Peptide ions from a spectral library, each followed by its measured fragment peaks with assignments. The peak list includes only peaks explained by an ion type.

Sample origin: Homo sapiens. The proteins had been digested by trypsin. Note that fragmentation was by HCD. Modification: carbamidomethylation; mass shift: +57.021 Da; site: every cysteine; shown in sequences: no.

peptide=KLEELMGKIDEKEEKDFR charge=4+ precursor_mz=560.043
102.06 = 25 (E immonium)
104.05 = 21 (M immonium)
120.08 = 42 (F immonium)
175.12 = 32 (y1)
322.19 = 100 (y2)
540.77 = 17 (y8++)
555.78 = 34 (precursor-NH3++++)
556.04 = 30 (precursor-NH3++++ M+1)
565.31 = 12 (y4)
598.29 = 21 (y9++)
654.82 = 21 (y10++)
694.35 = 14 (y5)
703.69 = 19 (y17+++)
747.38 = 31 (y12++)
812.90 = 16 (y13++)
934.47 = 14 (y7-NH3)
Confidence in the match: 99%

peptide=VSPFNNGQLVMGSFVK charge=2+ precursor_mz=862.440
120.08 = 98 (F immonium)
129.10 = 44 (y1-H2O)
130.09 = 18 (y1-NH3)
147.11 = 53 (y1)
157.10 = 9 (int. SP-CO)
172.07 = 9 (int. NG)
185.09 = 11 (int. SP)
217.13 = 100 (int. PF-CO)
245.13 = 43 (int. PF)
246.18 = 15 (y2)
292.13 = 9 (int. GSF)
359.17 = 39 (int. PFN)
393.25 = 9 (y3)
473.22 = 14 (int. PFNN)
537.30 = 44 (y5)
668.35 = 68 (y6)
767.41 = 59 (y7)
880.50 = 17 (y8)
1065.58 = 19 (y10)
Confidence in the match: 90%

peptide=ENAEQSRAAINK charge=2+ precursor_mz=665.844
101.11 = 5 (K immonium)
102.06 = 10 (a1)
129.10 = 83 (y1-H2O)
130.09 = 35 (y1-NH3)
147.11 = 54 (y1)
226.08 = 30 (b2-H2O)
243.15 = 5 (y2-H2O)
244.09 = 27 (b2)
244.13 = 30 (y2-NH3)
261.16 = 100 (y2)
297.12 = 20 (b3-H2O)
315.13 = 15 (b3)
374.24 = 23 (y3)
445.28 = 5 (y4)
479.23 = 9 (b9++)
544.30 = 25 (y10++)
601.32 = 20 (y11++)
656.84 = 97 (precursor-H2O++)
672.42 = 5 (y6)
742.42 = 4 (y7-NH3)
759.46 = 24 (y7)
815.37 = 5 (b7)
887.51 = 20 (y8)
929.44 = 9 (a9)
939.43 = 6 (b9-H2O)
957.44 = 36 (b9)
1052.52 = 16 (b10-H2O)
1053.49 = 27 (b10-NH3)
1070.53 = 66 (b10)
1087.59 = 20 (y10)
1167.55 = 11 (b11-NH3)
1184.57 = 23 (b11)
Confidence in the match: 99%